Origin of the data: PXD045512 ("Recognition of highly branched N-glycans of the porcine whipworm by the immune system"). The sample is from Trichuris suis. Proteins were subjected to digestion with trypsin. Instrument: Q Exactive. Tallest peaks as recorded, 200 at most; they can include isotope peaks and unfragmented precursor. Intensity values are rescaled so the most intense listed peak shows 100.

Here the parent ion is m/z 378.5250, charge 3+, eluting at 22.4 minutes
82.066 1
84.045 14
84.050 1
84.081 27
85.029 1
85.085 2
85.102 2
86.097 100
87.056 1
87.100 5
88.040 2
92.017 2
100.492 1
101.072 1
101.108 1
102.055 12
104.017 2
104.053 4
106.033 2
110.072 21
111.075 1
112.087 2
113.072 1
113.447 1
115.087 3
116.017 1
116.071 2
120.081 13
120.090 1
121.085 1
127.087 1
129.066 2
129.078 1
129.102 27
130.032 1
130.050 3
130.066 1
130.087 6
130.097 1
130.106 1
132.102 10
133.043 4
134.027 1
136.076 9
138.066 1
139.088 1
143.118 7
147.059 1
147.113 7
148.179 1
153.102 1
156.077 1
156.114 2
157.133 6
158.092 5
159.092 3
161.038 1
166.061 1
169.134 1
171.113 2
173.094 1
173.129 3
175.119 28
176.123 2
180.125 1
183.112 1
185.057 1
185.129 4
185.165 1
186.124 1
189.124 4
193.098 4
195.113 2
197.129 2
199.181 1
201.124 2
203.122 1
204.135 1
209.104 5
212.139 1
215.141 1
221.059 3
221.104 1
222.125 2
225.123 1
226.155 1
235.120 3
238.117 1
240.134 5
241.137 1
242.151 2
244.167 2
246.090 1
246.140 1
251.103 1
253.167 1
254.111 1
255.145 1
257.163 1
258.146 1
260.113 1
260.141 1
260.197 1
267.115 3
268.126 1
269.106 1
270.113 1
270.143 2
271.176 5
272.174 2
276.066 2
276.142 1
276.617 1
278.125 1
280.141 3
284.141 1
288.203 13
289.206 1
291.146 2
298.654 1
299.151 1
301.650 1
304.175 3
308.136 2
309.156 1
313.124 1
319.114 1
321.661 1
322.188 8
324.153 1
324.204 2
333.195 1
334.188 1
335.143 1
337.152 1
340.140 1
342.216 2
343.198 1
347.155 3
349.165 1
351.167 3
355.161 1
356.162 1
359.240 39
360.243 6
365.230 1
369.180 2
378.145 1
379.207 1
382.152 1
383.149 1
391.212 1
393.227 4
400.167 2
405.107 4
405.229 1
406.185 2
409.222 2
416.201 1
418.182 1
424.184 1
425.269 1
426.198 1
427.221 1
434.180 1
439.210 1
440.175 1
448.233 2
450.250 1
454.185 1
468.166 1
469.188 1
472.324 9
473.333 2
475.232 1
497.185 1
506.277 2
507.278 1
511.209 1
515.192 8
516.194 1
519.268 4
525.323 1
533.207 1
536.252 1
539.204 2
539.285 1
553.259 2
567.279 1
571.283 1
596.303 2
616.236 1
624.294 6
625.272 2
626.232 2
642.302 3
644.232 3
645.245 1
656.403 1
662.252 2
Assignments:
175.12,y1 +R
288.20,y2 +L
359.24,y3 +A
180.13,y3^2
472.32,y4 +I
258.15,b2 +EK
533.21,b4 +C(cam)D
662.25,b5 +E
158.09,y1-NH3
271.18,y2-NH3
342.22,y3-NH3
240.13,b2-H2O
400.17,b3-H2O
515.19,b4-H2O
644.23,b5-H2O
102.06,a1
157.13,internal IA-CO
185.13,internal IA
276.07,internal C(cam)D
405.11,internal C(cam)DE
84.05,immonium E-H2O
84.08,immonium K-NH3
86.10,immonium L/I
88.04,immonium D
101.11,immonium K
112.09,immonium R-NH3
133.04,immonium C(cam)
85.09,immonium K-NH3 13C
87.10,immonium L/I 13C
176.12,y1 13C
241.14,b2-H2O 13C
289.21,y2 13C
360.24,y3 13C
516.19,b4-H2O 13C
Candidate: EKC(cam)DEIALR [confident, 99%]
Modified residues: carbamidomethylation on C3
Chemical formula: C46H80N14O17S
Calculated monoisotopic mass: 1132.5547 Da
Mass error: -1.3 ppm
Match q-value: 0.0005
Taxon: Trichuris suis
Residues whose order the peaks leave open: E1-K2, C3-D4